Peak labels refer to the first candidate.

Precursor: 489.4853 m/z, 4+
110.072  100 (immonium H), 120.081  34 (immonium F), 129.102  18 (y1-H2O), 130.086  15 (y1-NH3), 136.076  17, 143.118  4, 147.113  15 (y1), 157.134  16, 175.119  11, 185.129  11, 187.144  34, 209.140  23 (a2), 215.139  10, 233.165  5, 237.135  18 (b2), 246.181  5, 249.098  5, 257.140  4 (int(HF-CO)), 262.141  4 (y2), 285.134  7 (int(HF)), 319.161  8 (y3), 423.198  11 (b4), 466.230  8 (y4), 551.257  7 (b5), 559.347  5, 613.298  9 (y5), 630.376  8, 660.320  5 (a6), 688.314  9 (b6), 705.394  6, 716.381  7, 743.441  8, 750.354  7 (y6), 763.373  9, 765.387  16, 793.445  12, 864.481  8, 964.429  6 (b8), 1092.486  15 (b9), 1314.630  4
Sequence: HVADQHFEQIHFFGDK
Certainty: 99%
PTMs: none
Elemental formula: C90H123N25O25
Precursor mass error: -0.1 ppm
Intensity explained: 62%
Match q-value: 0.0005
Precursor neutral mass: 1953.912 Da
Residues whose order the peaks leave open: H1-V2, A3-D4, F7-E8

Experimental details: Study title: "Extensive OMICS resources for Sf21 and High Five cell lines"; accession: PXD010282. Species listed for the study: Spodoptera frugiperda and Trichoplusia ni. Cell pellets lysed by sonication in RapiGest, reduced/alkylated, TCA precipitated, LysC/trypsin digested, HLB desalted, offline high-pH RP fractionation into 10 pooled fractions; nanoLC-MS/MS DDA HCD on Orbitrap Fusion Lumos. Conditions of this sample: strain: Sf21; material: cells; extract: tryptic peptides, high pH reversed-phase prefractionated; method: MaxQuant Andromeda peak list, HCD FTMS. Protease for the digest: trypsin. Where isotope peaks gave a fragment's charge, it was converted to its singly charged m/z.